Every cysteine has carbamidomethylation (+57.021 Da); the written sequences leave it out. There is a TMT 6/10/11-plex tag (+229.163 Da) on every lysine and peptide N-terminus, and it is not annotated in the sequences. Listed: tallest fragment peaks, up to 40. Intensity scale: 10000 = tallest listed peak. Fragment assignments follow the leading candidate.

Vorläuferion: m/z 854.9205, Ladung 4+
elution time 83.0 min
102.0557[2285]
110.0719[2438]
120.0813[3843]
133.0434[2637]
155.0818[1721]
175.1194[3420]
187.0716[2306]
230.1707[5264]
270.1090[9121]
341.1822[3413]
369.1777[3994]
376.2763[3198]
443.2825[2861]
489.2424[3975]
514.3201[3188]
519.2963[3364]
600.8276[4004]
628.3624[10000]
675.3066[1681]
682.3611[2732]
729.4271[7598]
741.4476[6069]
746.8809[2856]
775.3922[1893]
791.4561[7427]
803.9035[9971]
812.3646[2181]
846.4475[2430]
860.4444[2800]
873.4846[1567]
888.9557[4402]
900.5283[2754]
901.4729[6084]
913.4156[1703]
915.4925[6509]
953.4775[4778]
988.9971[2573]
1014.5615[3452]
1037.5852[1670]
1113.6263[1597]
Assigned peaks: 102.0557 is imm. E, 110.0719 is imm. H, 120.0813 is imm. F, 133.0434 is imm. C(cam), 175.1194 is y1, 230.1707 is cleaved tag, 270.1090 is int. PGD, 369.1777 is int. PGDV, 443.2825 is b3, 489.2424 is y4, 514.3201 is b4, 628.3624 is b5, 675.3066 is y6, 741.4476 is b6, 812.3646 is y7, 873.4846 is a7, 901.4729 is b7, 913.4156 is y8
Top candidate: AAAANLCPGDVILAIDGFGTESMTHADAQDR [fairly high]
Mods: only the fixed ones | Calculated mass: 3415.6339 Da | Mass error: +5.5 ppm | Bonds covered: 10 of 30 | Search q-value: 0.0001 | Protein: PDZ and LIM domain protein 3 (Pdlim3, O70209) | Protein's organism: Mus musculus | Order not fixed by the main ion series: A1-A3, P8-M23, A26-D27, A28-D30

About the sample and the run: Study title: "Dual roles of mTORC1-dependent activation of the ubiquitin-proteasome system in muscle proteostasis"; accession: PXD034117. The sample derives from Mus musculus. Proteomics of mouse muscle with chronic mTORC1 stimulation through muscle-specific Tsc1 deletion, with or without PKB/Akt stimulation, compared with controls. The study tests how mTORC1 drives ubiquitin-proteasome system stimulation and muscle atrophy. Conditions of this sample: material: skeletal muscle. The digest was prepared with trypsin. Acquired on Q Exactive HF.